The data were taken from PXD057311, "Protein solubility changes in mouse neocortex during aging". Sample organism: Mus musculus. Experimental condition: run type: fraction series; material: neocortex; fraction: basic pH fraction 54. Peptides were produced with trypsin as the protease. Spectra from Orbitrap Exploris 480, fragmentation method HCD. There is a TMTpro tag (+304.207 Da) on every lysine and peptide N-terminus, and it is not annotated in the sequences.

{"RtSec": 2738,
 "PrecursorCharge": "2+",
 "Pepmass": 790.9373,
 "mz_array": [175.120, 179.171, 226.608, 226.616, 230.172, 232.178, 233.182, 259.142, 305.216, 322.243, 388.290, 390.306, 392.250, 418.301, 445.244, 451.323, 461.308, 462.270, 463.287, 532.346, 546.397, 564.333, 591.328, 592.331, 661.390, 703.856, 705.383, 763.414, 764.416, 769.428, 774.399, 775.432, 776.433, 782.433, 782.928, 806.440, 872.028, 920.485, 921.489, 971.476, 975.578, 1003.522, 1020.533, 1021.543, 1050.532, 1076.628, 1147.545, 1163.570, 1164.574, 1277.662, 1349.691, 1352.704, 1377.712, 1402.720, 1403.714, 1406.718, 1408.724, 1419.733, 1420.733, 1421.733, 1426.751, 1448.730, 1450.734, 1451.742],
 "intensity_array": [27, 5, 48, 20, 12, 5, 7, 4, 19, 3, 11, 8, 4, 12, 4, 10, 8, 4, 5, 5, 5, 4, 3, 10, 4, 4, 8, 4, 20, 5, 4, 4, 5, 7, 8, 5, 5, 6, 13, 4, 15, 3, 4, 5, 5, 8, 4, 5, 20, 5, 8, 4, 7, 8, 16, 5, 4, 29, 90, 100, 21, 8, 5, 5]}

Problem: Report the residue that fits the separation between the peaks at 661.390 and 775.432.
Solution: Between the peaks lies a gap of 114.042, matching asparagine (N), for which the residue mass is 114.043.

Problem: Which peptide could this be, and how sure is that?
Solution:
- INENTGSVSVTR, probability 99%

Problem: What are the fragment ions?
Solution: 175.120 -> y1; 305.216 -> cleaved tag; 418.301 -> b1; 390.306 -> a1; 920.485 -> y9; 532.346 -> b2; 1163.570 -> y11; 806.440 -> y8; 775.432 -> b4; 462.270 -> y4; 1020.533 -> b7; 661.390 -> b3; 259.142 -> y2-NH3; 445.244 -> y4-NH3

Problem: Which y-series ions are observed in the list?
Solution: y1, y4, y8, y9 and y11.

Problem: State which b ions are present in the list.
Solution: b1, b2, b3, b4 and b7.

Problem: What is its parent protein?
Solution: Cadherin-13 (Cdh13, Q9WTR5), residues 190 to 201 (other genes whose proteins hold it: 2).